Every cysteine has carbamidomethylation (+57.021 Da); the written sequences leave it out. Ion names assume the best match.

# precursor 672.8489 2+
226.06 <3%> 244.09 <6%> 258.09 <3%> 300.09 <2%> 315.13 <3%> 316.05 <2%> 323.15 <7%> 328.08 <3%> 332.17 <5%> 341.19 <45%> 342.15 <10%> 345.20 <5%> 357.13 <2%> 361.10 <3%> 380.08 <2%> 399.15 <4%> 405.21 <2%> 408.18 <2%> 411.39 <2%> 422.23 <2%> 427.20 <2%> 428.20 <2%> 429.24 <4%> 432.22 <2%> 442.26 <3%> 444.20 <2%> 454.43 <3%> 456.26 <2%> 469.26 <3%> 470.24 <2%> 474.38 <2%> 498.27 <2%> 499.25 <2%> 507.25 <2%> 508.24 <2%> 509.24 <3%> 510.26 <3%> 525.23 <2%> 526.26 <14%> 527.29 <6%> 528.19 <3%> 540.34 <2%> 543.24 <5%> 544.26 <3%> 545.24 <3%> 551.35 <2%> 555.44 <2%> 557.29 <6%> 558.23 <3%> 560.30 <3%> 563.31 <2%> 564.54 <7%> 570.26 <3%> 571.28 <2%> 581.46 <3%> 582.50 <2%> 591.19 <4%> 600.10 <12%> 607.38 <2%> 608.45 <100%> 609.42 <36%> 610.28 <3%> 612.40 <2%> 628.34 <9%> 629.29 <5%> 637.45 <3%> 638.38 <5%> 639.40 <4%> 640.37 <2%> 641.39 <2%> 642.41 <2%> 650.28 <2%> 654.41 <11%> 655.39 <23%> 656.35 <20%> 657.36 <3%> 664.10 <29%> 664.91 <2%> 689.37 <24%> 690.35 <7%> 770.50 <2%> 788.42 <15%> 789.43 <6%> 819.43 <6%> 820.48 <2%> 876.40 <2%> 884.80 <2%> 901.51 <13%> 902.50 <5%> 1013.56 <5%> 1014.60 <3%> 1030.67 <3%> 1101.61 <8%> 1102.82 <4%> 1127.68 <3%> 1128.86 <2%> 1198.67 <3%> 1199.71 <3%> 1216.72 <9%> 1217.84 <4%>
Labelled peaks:
226.06	b2-H2O
244.09	b2
332.17	y3
345.20	y6^2
427.20	b4-NH3
444.20	b4
469.26	y4
509.24	y5-NH3
526.26	y5
527.29	y5 iso1
540.34	b5-NH3
557.29	b5
600.10	b11^2 or y11-H2O^2
628.34	a6
638.38	b6-H2O
664.10	p-H2O^2
689.37	y6
690.35	y6 iso1
788.42	y7
789.43	y7 iso1
819.43	b7
820.48	b7 iso1
901.51	y8
902.50	y8 iso1
1101.61	y10
1127.68	b10
1128.86	b10 iso1
1216.72	y11
1217.84	y11 iso1
Ranking:
* KDAELVYGHNAK (0.99)
PTMs: none
Chemical formula: C59H93N17O19
Theoretical neutral mass: 1343.6834 Da
Precursor mass error: -0.1 ppm
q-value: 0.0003
Protein: Mannose-6-phosphate isomerase (HNR31_001148, A0A7V9Z5M8)
Location: 125-136
Taxon: Thermaerobacillus caldiproteolyticus
Observed mass: 1343.683 Da
Order not fixed by the main ion series: A3-E4, A11-K12

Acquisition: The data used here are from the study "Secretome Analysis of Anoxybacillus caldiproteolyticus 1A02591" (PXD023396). This one is from Thermaerobacillus caldiproteolyticus. Proteins were subjected to digestion with trypsin. Data were collected with CID fragmentation on LTQ Orbitrap Elite. Fragments were measured at unit resolution, so match them within 0.5 m/z.